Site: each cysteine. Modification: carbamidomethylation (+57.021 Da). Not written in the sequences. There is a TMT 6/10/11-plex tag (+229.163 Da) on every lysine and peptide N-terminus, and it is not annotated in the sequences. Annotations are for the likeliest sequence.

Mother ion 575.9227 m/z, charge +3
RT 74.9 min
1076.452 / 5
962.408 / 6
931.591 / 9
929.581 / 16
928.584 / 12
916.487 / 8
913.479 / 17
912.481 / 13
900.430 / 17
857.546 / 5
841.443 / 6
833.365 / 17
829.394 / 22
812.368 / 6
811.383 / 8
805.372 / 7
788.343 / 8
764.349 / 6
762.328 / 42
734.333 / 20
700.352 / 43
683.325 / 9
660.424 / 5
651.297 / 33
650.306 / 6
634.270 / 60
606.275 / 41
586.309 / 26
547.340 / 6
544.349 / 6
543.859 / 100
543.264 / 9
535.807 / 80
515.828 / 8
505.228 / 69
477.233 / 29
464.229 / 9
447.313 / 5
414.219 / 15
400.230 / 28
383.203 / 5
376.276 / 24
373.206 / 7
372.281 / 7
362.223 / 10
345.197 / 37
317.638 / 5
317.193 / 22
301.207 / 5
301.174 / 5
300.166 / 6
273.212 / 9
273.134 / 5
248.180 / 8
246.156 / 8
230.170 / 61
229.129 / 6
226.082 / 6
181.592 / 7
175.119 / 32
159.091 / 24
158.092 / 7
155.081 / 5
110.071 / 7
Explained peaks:
* 158.092 = y1-NH3
* 159.091 = imm. W
* 175.119 = y1
* 229.129 = y2-NH3
* 230.170 = whole tag
* 246.156 = y2
* 300.166 = y3-NH3
* 317.193 = y3
* 345.197 = b1
* 400.230 = y4-CH4SO
* 464.229 = y4
* 477.233 = a2
* 505.228 = b2
* 586.309 = y5-CH4SO
* 606.275 = a3
* 634.270 = b3
* 650.306 = y5
* 700.352 = y6-CH4SO
* 734.333 = a4
* 762.328 = b4
* 764.349 = y6
* 805.372 = a5
* 829.394 = y7-CH4SO
* 833.365 = b5
* 900.430 = y8-CH4SO
* 962.408 = b6
* 1076.452 = b7
Hits: {"DCEQAENWM[Oxidation]AAR": "99%"}
Modifications: oxidation on M9
Chemical formula: C67[13C]4H109N20[15N]O25S2
Calculated monoisotopic mass: 1724.7449 Da
Precursor mass error: +0.8 ppm
Explained intensity: 57%
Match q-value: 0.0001
Source protein: Spectrin alpha chain, non-erythrocytic 1 (SPTAN1, A0A0B8RZ36)
Location: 1433-1444
Protein's organism: Sus scrofa
Residues whose order the peaks leave open: none

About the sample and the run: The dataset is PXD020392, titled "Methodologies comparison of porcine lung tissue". The origin of the sample is Sus scrofa domesticus. Sample conditions: material: lung tissue; tmt mix: control and hydrogen sulfide inhalation lung samples; fraction: fraction 4. The digest was prepared with trypsin. The measurements used Orbitrap Fusion Lumos as the mass spectrometer and HCD for fragmentation.